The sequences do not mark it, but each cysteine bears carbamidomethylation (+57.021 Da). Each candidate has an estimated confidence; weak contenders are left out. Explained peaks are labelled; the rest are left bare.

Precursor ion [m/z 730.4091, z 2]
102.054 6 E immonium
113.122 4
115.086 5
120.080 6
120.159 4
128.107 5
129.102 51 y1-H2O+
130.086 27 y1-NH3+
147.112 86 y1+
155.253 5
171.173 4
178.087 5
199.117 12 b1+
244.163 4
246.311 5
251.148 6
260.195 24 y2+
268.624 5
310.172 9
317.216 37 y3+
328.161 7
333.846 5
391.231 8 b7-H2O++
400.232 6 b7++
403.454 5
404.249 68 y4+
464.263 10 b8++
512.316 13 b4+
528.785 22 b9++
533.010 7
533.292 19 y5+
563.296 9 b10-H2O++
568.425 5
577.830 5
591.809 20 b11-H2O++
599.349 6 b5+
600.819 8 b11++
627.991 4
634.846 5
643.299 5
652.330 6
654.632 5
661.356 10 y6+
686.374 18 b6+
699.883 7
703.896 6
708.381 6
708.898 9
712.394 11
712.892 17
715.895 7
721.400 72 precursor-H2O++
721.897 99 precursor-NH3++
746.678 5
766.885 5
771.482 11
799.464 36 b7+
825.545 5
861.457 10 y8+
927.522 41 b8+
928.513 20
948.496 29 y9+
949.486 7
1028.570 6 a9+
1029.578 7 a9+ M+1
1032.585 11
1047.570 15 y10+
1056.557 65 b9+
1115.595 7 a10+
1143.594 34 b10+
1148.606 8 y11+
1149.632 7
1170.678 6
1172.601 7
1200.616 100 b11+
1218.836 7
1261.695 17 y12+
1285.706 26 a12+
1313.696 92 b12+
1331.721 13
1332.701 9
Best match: [Acetyl]-RLTVSSLQESGLK (prob. 0.99)
Chemical formula: C62H110N18O22
Monoisotopic mass: 1458.8042 Da
Precursor error: -0.4 ppm
Intensity explained: 79%
Protein: Filamin-A (FLNA, P21333)
Taxon: Homo sapiens
Observed mass: 1458.804 Da

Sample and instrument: Sample origin: Homo sapiens. Digestion of the proteins employed trypsin. Acquired with HCD fragmentation.